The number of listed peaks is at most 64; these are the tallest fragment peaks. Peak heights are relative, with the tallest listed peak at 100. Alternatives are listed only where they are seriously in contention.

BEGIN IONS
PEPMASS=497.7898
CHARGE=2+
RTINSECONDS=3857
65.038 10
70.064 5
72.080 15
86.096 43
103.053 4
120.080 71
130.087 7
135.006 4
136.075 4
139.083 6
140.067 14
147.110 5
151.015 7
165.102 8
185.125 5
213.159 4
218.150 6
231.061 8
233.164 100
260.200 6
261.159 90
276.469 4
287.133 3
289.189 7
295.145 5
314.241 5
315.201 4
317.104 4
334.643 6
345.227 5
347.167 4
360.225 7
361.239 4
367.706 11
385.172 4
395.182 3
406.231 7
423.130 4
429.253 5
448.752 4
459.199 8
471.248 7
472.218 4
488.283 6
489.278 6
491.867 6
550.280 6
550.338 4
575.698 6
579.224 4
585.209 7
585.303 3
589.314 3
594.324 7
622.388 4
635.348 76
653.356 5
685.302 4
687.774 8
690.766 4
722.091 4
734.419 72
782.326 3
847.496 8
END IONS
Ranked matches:
1. FLVFQAAAK	99%
Mass error: +0.3 ppm
Share of listed intensity explained: 69%
Protein: Formate hydrogenlyase subunit 3/multisubunit Na+/H+ antiporter, MnhD subunit (hyfB, I3R3H3)
Precursor neutral mass: 993.565 Da
Fragment assignments: 72.080: imm V, 86.096: imm L/I, 120.080: imm F, 130.087: y1-NH3, 147.110: y1, 213.159: int. LV, 218.150: y2, 233.164: a2, 261.159: b2, 289.189: y3, 347.167: int. FQA, 360.225: b3, 367.706: y7²⁺, 471.248: y5-NH3, 488.283: y5, 489.278: p-NH3²⁺, 635.348: b5, 734.419: y7, 847.496: y8

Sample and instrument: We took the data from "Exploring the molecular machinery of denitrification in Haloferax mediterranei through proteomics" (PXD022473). Sample origin: Haloferax mediterranei ATCC 33500. Sample details: strain: R-4 (ATCC 33500); material: membrane fraction (detergent micelles); genotype: wild type; treatment: anaerobic with 50 mM nitrate (denitrifying); time: 6 days anaerobic incubation; medium: 20% salt water with 0.5% yeast extract; extract: Triton X-100 solubilised membrane proteins; method: reversed-phase peptide LC, positive ESI QTOF, Auto MS/MS. Proteolysis: trypsin. Peptide fragmentation: CID.